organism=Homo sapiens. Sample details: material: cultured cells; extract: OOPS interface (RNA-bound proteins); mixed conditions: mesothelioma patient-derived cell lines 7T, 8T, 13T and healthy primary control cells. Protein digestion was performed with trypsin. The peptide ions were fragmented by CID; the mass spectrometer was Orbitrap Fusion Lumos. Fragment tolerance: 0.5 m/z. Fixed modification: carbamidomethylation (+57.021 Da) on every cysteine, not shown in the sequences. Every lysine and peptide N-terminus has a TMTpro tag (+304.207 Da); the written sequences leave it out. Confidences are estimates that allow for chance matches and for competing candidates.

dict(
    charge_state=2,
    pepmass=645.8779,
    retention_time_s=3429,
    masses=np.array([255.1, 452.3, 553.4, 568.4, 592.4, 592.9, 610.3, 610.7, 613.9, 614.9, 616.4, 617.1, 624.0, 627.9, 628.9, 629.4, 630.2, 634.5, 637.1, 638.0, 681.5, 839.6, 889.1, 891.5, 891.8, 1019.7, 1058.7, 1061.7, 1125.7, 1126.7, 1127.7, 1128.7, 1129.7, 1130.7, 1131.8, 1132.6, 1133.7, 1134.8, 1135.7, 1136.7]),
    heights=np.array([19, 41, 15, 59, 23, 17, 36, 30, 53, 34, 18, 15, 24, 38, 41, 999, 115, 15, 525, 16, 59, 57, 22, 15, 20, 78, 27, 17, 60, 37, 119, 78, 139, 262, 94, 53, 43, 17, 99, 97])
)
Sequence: FTQPLQPR
Reliability: 98%
Matched intensity: 24% | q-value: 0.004 | Neutral mass: 1289.741 Da | Residues the ladder does not order: P4-Q6, P7-R8
Annotated peaks:
610.3	y5
839.6	y7
452.3	b1
553.4	b2
681.5	b3
1019.7	b6
592.4	y5-18
637.1	prec-18^2+